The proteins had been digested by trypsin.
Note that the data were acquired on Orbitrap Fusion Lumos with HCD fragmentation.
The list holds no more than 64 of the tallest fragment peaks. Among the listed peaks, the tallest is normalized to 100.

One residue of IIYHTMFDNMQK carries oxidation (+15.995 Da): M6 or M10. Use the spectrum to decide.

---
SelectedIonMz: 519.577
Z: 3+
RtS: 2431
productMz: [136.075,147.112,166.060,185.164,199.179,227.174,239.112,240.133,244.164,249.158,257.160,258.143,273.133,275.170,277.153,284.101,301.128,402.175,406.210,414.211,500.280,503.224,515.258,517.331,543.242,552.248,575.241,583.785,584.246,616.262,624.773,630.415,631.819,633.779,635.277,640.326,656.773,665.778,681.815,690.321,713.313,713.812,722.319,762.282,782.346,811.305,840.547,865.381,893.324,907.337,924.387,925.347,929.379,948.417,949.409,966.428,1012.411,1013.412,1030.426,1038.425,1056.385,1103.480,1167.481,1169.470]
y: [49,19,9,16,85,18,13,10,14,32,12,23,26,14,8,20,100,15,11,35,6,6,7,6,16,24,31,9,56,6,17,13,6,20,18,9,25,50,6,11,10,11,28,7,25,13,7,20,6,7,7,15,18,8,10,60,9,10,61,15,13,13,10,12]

The site is M6: IIYHTM[+15.9949]FDNMQK. The fragment evidence, y3+ at 406.210, y5+ at 635.277 and y6+ at 782.346, agrees with M6 but not with M10.

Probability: 99%
Assignments:
- 136.075: imm(Y)
- 147.112: y1+
- 199.179: a2+
- 227.174: b2+
- 239.112: int. HT
- 249.158: int. IY-CO
- 257.160: y2-H2O+
- 258.143: y2-NH3+
- 273.133: int. YH-CO
- 275.170: y2+
- 277.153: int. IY
- 301.128: int. YH
- 402.175: int. YHT
- 406.210: y3+
- 414.211: int. IYH
- 503.224: y4-NH3+
- 515.258: int. IYHT
- 552.248: y9-CH4SO++
- 575.241: y9-H2O++
- 584.246: y9++
- 633.779: y10-CH4SO++
- 635.277: y5+
- 656.773: y10-H2O++
- 665.778: y10++
- 690.321: y11-CH4SO++
- 713.313: y11-H2O++
- 713.812: y11-NH3++
- 722.319: y11++
- 782.346: y6+
- 865.381: y7-CH4SO+
- 929.379: y7+
- 966.428: y8-CH4SO+
- 1012.411: y8-H2O+
- 1013.412: y8-H2O+ M+1
- 1030.426: y8+
- 1103.480: y9-CH4SO+
- 1167.481: y9+